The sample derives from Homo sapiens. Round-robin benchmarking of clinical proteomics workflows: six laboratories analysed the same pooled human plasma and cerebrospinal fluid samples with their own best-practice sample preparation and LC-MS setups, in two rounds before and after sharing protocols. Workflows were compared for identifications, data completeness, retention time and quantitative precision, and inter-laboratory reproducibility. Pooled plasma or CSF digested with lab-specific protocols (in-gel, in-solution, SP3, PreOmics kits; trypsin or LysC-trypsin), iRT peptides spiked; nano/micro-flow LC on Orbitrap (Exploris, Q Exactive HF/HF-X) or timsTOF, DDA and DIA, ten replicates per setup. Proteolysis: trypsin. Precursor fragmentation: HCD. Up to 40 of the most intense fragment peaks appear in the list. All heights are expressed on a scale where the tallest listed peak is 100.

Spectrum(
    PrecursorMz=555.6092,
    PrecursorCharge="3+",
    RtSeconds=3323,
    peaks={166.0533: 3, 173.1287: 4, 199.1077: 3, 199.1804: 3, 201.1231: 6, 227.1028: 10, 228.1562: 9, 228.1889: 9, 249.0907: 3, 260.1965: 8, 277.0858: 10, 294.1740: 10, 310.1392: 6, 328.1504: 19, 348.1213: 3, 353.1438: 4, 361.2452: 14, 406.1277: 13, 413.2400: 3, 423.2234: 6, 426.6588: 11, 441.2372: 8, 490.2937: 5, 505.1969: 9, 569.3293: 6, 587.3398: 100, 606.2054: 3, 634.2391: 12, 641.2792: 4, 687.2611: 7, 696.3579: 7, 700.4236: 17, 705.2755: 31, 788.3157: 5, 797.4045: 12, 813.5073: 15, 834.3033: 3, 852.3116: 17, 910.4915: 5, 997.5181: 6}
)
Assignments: {"587.3398": "y5", "705.2755": "b6", "328.1504": "internal PET", "852.3116": "b7", "700.4236": "y6", "813.5073": "y7", "361.2452": "y3", "406.1277": "b3", "634.2391": "b5", "227.1028": "internal PE", "277.0858": "b2", "294.1740": "y5++", "505.1969": "b4", "260.1965": "y2", "441.2372": "internal LPET", "687.2611": "b6-H2O", "310.1392": "internal PET-H2O", "569.3293": "y5-H2O", "788.3157": "b7-CH4SO", "641.2792": "b6-CH4SO", "199.1077": "internal PE-CO", "348.1213": "internal EAM(+15.99)", "834.3033": "b7-H2O", "249.0907": "a2"}
Peptide call: M(+15.99)EEVEAM(+15.99)LLPETLK
Match confidence: high
Modified residues: oxidation on M1 and oxidation on M7 | Chemical formula: C71H121N15O26S2 | Cleavages seen: 10 of 13 | From protein: Alpha-1-antichymotrypsin (SERPINA3, P01011) | Taxon: Homo sapiens | Neutral mass: 1663.806 Da | Order taken from the database: M1-E2, P10-E11, L13-K14
Probably co-isolated: LSITGTYDLK, 2+, precursor 555.81. Ions: b2 201.1231, y6 696.3579, y7 797.4045, y8 910.4915, y9 997.5181